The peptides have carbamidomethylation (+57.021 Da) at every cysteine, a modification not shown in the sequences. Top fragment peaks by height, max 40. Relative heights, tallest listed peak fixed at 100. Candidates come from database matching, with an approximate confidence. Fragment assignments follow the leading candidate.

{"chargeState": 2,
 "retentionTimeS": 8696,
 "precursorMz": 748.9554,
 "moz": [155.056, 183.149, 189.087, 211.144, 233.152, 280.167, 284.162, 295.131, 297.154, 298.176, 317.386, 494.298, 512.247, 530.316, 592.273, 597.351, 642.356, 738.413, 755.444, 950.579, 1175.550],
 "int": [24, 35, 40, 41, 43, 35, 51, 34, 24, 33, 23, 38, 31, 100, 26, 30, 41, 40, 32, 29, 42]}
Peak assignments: y(2) = 233.152 | int. PLS-H2O = 280.167 | int. PLS = 298.176 | b(5)-NH3 = 512.247 | y(5) = 530.316 | b(6) = 642.356 | b(7)-NH3 = 738.413 | b(7) = 755.444 | b(9)-NH3 = 950.579
Best match: INGPFLIIVPLSTL
Posterior probability: 0.90
Chemical formula: C73H121N15O18; Precursor error: -3.4 ppm; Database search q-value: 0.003; Source protein: SWI/SNF related, matrix associated, actin dependent regulator of chromatin, subfamily a, member 4 (Smarca4, A0A8C2QJL0); Location: 802-815; Observed mass: 1495.896 Da

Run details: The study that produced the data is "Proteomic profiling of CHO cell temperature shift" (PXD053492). The sample was prepared from Cricetulus griseus. Recorded for this sample: strain: CHO-K1 (monoclonal antibody producing); material: cells; medium: SFM-II; treatment: 37 °C (no shift). Enzymatic digestion was performed using trypsin. Fragmentation was carried out by HCD, with Orbitrap Eclipse as the instrument.